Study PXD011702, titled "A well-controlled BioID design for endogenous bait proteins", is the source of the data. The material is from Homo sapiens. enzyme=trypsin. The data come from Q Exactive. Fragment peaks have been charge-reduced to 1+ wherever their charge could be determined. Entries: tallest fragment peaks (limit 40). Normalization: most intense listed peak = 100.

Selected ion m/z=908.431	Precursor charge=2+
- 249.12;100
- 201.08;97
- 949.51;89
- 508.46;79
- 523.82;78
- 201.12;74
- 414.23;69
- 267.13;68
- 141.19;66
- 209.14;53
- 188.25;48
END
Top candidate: FTYEDPNEAVREFAK, 30% / another sequence or form, 70%
Ion assignments:
949.51: y8
249.12: b2
201.12: y2-NH3